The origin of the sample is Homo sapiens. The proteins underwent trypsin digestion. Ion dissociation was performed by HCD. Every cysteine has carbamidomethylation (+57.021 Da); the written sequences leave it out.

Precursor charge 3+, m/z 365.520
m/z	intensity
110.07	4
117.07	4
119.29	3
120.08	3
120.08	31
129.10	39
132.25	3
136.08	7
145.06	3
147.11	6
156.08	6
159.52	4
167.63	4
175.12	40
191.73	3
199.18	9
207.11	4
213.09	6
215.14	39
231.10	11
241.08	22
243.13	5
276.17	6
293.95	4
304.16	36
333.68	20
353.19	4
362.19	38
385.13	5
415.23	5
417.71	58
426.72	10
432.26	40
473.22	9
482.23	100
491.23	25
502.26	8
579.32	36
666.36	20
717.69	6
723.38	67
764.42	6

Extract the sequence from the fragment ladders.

The 3+ precursor at m/z 365.520 corresponds to a neutral mass of 1093.538 Da.

The y ladder begins at 19.018 (water plus a proton) and is read from the C-terminus:
y1 175.12: +156.10 = R
y2 304.16: +129.04 = E
y3 432.26: +128.10 = K
y4 579.32: +147.06 = F
y5 666.36: +87.04 = S
y6 723.38: +57.02 = G
What remains between the final y ion and the whole peptide (MH+)? 371.17 = residues not identified by this step

These steps get as far as (371.17 Da)GSFKER, leaving the gaps open.

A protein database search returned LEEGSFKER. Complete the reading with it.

LEE weighs 371.169, for the gap of 371.17.
Calculated mass 1093.540 Da; observed 1093.538 Da.

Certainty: high
Ions assigned:
y1	175.12
y2	304.16
y3	432.26
y4	579.32
y5	666.36
y5++	333.68
y6	723.38
y6++	362.19
y7++	426.72
y8++	491.23
b2	243.13
y3-NH3	415.23
y6-H2O++	353.19
y7-H2O++	417.71
y8-H2O++	482.23
a2	215.14
internal GS-CO	117.07
internal GS	145.06
internal FK	276.17
immonium F	120.08